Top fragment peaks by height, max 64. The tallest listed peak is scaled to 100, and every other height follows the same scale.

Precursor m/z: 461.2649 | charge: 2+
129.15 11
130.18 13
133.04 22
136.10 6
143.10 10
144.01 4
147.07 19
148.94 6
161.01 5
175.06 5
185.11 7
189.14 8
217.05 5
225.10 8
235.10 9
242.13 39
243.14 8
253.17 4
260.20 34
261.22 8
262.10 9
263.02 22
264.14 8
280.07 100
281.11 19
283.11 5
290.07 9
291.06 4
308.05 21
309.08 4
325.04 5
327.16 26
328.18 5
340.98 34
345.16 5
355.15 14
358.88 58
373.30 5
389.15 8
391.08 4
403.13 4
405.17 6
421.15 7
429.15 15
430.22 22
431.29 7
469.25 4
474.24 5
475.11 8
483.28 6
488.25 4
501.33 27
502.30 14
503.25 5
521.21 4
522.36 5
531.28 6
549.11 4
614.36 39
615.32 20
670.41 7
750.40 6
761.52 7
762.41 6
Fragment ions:
129.15 y1-H2O
133.04 a1
147.07 y1
242.13 y2-H2O
260.20 y2
280.07 a2
290.07 b2-H2O
308.05 b2
355.15 y3-H2O
373.30 y3
403.13 b3-H2O
421.15 b3
430.22 y4
431.29 y4 iso1
474.24 b4-H2O
483.28 y5-H2O
501.33 y5
521.21 a5
531.28 b5-H2O
549.11 b5
614.36 y6
615.32 y6 iso1
761.52 y7
Rank 1: C[+57.0215]FIAGILK (99%)
Modifications: carbamidomethylation on C1
Molecular formula: C43H72N10O10S
Calculated mass: 920.5154 Da
Matched intensity: 52%
Bond coverage: 7 of 7
Taxon: Trichodesmium erythraeum
Neutral mass: 920.515 Da
Residues the ladder does not order: none

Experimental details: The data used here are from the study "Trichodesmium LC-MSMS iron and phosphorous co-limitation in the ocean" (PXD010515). Sample: Trichodesmium erythraeum IMS101. Sample conditions: strain: IMS101. enzyme=trypsin. The measurements were made on Orbitrap Fusion. The fragment scans are low resolution (about ±0.5 m/z).